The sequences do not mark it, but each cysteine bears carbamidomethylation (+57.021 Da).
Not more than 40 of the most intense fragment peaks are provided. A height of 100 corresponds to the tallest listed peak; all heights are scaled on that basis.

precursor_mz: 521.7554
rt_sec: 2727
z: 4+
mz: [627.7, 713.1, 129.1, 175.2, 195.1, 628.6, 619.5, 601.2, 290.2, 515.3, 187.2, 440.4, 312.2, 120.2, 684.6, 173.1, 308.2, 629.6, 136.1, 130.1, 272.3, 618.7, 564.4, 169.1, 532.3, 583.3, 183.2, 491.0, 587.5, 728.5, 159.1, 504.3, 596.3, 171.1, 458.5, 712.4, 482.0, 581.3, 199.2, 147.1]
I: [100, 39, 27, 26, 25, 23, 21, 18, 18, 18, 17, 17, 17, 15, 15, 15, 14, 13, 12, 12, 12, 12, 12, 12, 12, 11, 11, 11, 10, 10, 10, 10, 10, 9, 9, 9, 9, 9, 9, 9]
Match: LSNTQGVVSAFSTM(ox)M(ox)SVHR [0.90]
Modified residues: oxidation on M14 and oxidation on M15; Chemical formula: C86H142N26O30S2; Matched intensity: 22%; Backbone bonds with an ion: 5 of 18; From protein: ATP synthase peripheral stalk subunit OSCP, mitochondrial (ATP5PO, P48047); Order not fixed by the main ion series: L1-G6, V7-A10, F11-S12, T13-V17
Peak assignments: 175.2 (y1), 601.2 (b6), 312.2 (y2), 120.2 (imm. F), 173.1 (a2), 564.4 (y9^2), 583.3 (b6-H2O), 183.2 (b2-H2O), 587.5 (b12-H2O^2), 596.3 (b12^2)

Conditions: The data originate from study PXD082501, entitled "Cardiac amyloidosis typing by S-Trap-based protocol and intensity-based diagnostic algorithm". The biological source of the sample is Homo sapiens. Sample details: material: endomyocardial biopsy, amyloid-rich microdissected area; clinical group: cardiac amyloidosis; extract: S-Trap tryptic digest. Digestion: trypsin. Instrument: Orbitrap Fusion (fragmentation by HCD). Fragments were measured at unit resolution, so match them within 0.5 m/z.